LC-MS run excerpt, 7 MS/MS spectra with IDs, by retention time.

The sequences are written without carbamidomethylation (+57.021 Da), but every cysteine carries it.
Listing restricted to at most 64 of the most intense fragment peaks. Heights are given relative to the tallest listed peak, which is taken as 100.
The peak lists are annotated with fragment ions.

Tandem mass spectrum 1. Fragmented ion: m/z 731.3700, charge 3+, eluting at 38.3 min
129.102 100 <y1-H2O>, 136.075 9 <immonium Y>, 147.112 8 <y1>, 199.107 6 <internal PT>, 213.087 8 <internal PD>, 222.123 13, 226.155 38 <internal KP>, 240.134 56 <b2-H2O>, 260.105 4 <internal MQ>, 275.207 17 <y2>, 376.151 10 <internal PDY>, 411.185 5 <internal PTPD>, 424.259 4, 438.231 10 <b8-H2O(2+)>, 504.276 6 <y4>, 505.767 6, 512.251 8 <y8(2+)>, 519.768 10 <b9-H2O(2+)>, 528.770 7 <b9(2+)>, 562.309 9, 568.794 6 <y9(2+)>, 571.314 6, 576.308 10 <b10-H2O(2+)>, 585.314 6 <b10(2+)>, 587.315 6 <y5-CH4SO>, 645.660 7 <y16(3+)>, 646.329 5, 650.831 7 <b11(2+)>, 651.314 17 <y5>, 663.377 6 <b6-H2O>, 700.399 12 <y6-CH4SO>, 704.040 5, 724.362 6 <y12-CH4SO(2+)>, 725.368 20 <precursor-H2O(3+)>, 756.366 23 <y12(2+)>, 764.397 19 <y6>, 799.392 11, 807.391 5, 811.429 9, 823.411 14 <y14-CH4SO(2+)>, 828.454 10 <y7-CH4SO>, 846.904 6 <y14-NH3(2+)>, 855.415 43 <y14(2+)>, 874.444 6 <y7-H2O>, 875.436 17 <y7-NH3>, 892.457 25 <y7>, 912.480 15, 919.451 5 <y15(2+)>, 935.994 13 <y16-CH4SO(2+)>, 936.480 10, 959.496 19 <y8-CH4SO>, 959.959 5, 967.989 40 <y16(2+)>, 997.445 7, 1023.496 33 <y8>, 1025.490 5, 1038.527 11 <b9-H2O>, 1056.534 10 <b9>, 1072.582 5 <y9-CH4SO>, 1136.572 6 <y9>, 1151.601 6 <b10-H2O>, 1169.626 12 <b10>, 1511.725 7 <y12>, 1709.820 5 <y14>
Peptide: EKPKPTPDYLMQLM(ox)NDKK
Chance of being right: 90%
Error: -6.2 ppm

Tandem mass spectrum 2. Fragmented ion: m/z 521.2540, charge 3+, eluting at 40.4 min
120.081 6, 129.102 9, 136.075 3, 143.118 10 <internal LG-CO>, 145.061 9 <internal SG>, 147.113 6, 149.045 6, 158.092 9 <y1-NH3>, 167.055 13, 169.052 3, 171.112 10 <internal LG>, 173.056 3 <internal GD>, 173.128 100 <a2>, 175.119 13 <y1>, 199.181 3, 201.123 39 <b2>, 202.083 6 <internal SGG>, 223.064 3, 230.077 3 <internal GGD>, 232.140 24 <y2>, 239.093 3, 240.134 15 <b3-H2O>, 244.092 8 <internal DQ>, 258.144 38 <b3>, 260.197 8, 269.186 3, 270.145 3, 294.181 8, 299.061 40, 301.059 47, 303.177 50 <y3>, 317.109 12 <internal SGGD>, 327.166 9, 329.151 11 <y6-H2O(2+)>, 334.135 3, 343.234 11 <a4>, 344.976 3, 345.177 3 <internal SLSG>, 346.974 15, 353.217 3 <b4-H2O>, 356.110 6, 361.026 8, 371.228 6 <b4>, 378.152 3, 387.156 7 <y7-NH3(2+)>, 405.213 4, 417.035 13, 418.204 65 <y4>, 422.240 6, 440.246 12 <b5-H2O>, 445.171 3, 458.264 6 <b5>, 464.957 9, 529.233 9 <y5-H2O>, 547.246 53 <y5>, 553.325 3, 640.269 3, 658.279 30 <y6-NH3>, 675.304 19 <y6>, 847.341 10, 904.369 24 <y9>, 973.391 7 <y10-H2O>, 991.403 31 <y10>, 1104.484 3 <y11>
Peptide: SLGLSLSGGDQEDAGR
Chance of being right: 99%
Error: +1.4 ppm

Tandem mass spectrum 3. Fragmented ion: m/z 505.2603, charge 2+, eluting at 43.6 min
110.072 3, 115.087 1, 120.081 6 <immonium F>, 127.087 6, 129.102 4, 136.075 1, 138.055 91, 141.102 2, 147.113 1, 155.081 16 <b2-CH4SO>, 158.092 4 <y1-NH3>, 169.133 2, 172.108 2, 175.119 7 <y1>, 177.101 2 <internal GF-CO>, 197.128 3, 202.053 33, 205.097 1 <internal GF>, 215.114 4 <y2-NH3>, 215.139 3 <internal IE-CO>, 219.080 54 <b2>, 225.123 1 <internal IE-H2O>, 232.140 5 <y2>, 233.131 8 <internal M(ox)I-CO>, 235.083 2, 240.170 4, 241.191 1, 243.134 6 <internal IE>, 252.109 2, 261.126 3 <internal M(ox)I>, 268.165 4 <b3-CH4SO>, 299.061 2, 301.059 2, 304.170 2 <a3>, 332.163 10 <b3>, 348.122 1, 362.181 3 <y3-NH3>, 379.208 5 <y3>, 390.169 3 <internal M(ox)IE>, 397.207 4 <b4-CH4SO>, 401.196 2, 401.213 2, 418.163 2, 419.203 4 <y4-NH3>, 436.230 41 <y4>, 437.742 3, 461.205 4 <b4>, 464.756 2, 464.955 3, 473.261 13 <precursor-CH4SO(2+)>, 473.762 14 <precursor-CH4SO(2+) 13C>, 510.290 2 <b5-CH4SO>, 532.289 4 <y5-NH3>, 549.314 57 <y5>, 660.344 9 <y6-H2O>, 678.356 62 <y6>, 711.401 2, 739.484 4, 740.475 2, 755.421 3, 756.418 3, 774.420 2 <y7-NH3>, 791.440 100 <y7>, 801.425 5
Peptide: AM(ox)IELGFGR
Chance of being right: 99%
Error: -0.2 ppm

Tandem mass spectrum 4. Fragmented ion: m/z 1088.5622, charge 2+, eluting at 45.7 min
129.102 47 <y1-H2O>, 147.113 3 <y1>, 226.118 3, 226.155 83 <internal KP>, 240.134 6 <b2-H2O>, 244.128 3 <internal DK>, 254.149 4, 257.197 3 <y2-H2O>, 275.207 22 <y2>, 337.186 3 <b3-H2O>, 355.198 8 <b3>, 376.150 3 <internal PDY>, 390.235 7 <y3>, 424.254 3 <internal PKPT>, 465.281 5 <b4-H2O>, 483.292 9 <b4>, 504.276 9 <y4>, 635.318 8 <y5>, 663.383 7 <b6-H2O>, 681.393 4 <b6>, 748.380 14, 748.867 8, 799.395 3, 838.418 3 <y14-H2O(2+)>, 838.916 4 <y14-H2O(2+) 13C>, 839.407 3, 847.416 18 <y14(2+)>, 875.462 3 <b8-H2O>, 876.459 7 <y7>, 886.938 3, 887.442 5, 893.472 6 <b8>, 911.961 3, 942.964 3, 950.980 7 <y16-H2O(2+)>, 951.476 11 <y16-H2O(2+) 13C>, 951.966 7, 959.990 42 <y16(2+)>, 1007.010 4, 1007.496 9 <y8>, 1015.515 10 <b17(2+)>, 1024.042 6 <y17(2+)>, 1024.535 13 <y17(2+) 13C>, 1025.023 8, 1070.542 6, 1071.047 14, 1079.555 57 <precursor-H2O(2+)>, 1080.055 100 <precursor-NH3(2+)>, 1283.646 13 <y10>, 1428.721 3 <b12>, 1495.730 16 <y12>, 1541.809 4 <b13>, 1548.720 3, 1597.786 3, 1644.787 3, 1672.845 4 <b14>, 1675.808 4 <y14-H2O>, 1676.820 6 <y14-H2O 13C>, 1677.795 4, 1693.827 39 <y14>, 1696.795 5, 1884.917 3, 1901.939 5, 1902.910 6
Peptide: EKPKPTPDYLMQLMNDKK
Chance of being right: 99%
Error: +1.4 ppm

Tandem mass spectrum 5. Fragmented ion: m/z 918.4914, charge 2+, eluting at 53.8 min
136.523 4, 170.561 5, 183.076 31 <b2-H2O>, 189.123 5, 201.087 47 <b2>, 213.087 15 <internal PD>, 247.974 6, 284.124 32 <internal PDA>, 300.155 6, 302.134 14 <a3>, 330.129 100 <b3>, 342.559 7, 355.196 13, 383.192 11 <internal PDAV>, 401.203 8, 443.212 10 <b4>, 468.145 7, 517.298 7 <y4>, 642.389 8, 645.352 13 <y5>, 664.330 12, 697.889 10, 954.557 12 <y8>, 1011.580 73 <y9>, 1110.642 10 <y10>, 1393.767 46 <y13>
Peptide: (ac)-SAELPDAVGPIVQLQEK
Chance of being right: 99%
Error: +0.3 ppm

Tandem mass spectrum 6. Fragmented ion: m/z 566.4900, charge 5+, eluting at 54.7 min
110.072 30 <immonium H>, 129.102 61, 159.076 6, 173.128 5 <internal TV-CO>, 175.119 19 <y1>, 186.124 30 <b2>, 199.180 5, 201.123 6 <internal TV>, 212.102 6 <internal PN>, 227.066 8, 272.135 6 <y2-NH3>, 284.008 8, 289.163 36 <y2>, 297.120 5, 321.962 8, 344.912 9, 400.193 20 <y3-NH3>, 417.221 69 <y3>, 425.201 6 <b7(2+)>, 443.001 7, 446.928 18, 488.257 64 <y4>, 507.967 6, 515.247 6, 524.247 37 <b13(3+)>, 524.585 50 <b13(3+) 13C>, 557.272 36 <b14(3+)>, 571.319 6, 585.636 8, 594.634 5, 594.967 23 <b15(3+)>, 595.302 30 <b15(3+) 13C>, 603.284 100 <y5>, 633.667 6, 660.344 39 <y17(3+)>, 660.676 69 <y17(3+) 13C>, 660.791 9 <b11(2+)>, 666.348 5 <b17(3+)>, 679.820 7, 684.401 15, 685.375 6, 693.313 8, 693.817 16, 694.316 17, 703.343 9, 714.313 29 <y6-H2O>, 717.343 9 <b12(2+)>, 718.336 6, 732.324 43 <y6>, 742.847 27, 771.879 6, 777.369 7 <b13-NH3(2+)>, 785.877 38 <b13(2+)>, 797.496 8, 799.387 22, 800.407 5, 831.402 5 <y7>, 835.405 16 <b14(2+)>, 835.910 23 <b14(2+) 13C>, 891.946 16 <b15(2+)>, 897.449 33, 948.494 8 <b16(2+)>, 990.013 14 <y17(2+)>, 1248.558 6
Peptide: GKPNWEHLNEDLHVLITVEDAQNR selected as M+1
Chance of being right: 90%

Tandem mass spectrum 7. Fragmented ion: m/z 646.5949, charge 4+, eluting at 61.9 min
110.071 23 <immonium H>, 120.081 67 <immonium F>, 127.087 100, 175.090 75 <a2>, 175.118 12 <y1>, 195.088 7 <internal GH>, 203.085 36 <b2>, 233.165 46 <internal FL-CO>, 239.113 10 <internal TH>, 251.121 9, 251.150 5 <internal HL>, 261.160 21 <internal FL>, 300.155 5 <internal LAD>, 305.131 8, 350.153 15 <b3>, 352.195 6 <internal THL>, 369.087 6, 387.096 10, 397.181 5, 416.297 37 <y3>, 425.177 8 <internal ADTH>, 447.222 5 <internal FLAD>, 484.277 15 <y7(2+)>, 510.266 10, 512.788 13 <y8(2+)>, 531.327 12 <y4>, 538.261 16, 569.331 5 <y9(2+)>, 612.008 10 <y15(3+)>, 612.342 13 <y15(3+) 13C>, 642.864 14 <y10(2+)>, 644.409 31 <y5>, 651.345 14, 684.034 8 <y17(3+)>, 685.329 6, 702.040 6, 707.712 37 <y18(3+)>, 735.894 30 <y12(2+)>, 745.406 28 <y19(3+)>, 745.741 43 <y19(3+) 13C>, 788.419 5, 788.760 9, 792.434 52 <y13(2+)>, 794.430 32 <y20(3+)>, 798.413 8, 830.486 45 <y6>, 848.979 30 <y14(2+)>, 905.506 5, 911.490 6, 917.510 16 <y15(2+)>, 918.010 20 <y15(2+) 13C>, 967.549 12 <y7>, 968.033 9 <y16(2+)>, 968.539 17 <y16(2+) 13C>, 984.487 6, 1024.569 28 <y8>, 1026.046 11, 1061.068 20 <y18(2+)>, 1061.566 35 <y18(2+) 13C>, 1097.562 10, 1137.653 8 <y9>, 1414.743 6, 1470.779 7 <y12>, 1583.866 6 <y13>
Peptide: AMFLADTHLLGEFLGHWLDKLR
Chance of being right: 99%
Error: +1.4 ppm

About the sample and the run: The biological source of the sample is Homo sapiens. Cleaved with trypsin. The experiment used HCD for fragmentation.